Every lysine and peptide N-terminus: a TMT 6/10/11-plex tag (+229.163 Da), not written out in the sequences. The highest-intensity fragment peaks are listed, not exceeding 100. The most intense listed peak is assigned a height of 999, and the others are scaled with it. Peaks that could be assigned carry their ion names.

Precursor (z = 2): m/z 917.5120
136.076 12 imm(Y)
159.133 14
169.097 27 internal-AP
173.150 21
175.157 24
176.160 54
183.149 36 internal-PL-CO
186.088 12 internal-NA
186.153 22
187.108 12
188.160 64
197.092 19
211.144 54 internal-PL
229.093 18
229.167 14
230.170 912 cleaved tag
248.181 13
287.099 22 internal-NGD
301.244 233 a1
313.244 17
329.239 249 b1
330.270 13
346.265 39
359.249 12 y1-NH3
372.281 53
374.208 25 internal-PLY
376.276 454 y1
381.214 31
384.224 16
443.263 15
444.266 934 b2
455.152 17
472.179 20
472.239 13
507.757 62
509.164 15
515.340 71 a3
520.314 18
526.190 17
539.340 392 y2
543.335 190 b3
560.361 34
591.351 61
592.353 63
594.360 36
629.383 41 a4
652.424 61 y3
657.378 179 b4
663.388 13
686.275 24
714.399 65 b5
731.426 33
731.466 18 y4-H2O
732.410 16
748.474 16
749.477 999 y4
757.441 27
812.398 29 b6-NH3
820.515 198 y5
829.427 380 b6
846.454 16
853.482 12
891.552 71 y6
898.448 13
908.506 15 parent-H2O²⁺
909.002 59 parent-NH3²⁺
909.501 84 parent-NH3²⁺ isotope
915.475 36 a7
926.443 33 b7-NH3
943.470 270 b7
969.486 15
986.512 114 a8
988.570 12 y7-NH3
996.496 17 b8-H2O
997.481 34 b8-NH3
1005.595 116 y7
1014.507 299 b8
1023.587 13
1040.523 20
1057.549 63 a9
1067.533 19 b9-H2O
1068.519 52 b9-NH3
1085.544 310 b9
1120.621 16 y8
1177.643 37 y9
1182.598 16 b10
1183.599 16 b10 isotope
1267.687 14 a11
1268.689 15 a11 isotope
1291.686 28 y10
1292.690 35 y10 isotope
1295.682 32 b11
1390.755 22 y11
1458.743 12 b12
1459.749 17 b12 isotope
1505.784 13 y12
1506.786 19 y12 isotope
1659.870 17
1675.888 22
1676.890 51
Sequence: VDVNGDNAAPLYK
Estimated confidence: 99%
Modifications: only the fixed ones; Calculated monoisotopic mass: 1833.0038 Da; Mass error: +3.1 ppm; Explained intensity: 87%; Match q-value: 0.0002; Measured neutral mass: 1833.009 Da; Order taken from the database: none

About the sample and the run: Sample from Drosophila melanogaster. Recorded for this sample: run type: fraction series; strain: w1118; material: thorax (skeletal muscle), male; mixed conditions: age 1 week and 8 weeks; fraction: 15. The peptides result from digestion with trypsin. These are HCD spectra acquired on Orbitrap Fusion.